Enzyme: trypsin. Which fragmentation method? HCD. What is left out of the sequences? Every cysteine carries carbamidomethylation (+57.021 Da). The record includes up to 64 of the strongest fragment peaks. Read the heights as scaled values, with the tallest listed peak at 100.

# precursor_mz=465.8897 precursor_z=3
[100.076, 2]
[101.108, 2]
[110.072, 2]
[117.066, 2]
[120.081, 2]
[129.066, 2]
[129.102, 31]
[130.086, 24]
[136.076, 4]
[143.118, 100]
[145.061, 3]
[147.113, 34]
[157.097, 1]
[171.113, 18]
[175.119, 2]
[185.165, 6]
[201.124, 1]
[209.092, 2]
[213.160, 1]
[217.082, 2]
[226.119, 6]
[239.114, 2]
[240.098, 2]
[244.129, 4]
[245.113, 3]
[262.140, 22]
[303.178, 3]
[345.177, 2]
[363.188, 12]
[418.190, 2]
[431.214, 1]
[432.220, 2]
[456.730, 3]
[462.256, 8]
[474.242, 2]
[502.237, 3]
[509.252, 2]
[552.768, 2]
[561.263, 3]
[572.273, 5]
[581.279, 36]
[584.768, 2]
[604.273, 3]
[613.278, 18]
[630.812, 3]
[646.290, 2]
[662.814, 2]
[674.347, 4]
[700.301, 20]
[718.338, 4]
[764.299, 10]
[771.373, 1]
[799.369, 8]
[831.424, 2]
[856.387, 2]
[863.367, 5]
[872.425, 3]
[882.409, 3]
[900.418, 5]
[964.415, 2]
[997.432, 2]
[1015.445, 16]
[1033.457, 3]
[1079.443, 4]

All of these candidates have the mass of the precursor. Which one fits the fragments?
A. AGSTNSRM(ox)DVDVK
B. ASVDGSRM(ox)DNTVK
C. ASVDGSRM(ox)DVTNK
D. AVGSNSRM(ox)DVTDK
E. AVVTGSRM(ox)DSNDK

D

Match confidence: 99%
Peak labels: 147.113 [y1] | 262.140 [y2] | 363.188 [y3] | 462.256 [y4] | 584.768 [y10^2+] | 613.278 [y11^2+] | 662.814 [y12^2+] | 171.113 [b2] | 129.102 [y1-H2O] | 130.086 [y1-NH3] | 244.129 [y2-H2O] | 245.113 [y2-NH3] | 345.177 [y3-H2O] | 552.768 [y10-CH4SO^2+] | 581.279 [y11-CH4SO^2+] | 604.273 [y11-H2O^2+] | 630.812 [y12-CH4SO^2+] | 143.118 [a2] | 117.066 [int(GS-CO)] | 145.061 [int(GS)] | 157.097 [int(VG)] | 201.124 [int(VT)] | 217.082 [int(TD)] | 101.108 [immonium K]